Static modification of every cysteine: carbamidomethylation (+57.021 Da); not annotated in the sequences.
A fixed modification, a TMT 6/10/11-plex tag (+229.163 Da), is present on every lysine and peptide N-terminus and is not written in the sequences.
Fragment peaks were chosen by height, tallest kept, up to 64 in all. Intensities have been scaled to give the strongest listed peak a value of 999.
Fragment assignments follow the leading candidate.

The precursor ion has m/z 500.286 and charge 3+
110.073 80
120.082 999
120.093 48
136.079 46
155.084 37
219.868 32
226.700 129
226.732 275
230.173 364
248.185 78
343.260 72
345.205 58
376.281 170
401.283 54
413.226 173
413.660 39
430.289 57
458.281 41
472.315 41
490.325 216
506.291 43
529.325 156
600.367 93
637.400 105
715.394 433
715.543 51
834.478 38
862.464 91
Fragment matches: 120.082 Imm-F | 230.173 cleaved tag | 343.260 b1 | 376.281 y1 | 472.315 y2-H2O | 490.325 y2 | 529.325 b3 | 600.367 b4 | 637.400 y3 | 715.394 b5 | 834.478 a6 | 862.464 b6
Candidates: {"LADADFFNK": 0.99}
PTMs: only the fixed ones
Elemental formula: C64[13C]8H109N13[15N]2O19
Matched intensity: 69%
Bond coverage: 7 of 8
Protein's organism: Arabidopsis thaliana
Order taken from the database: A2-D3

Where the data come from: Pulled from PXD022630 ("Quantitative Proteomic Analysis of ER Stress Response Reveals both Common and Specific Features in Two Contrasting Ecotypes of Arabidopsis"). The biological source of the sample is Arabidopsis thaliana. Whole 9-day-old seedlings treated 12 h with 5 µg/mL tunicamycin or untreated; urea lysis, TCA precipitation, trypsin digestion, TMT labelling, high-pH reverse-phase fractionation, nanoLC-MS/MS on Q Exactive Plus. Recorded for this sample: material: whole seedlings. The protein sample was treated with trypsin for digestion. Peptides were fragmented with HCD.